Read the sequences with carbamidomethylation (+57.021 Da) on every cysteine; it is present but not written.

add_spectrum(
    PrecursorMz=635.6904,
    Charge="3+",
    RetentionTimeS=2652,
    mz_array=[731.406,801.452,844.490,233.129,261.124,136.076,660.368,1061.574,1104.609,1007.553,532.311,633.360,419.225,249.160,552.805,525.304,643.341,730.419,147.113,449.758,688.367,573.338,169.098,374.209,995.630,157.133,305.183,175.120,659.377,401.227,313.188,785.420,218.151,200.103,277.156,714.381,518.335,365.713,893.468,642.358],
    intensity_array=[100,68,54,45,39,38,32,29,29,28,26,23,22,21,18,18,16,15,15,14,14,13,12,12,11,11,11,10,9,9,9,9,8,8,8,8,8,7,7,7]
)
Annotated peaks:
mz,ion
147.113,y1
218.151,y2
305.183,y3
419.225,y4
532.311,y5
660.368,y6
731.406,y7
844.490,y8
1007.553,y9
1104.609,y10
552.805,y10 2+
277.156,b2
518.335,b4
633.360,b5
730.419,b6
365.713,b6 2+
801.452,b7
401.227,b7 2+
449.758,b8 2+
1061.574,b9
642.358,y6-H2O
643.341,y6-NH3
714.381,y7-NH3
249.160,a2
169.098,int PA
200.103,int AQ
233.129,int PY-CO
261.124,int PY
313.188,int IAQ
374.209,int PYI
136.076,Y immonium
Top candidate: LYKIDPAPYIAQLNSAK (prob. 0.50); alternatively LYKIDPAPYLAQLNSAK (prob. 0.50)
The sequence fits with Ile and with Leu.
Precursor neutral mass: 1904.049 Da

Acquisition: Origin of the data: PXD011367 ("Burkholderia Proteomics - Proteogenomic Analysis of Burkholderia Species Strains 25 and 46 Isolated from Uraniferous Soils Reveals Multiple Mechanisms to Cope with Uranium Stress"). Biological source: Burkholderia sp. H5.7(2011). Digestion enzyme: trypsin. Instrument: Q Exactive.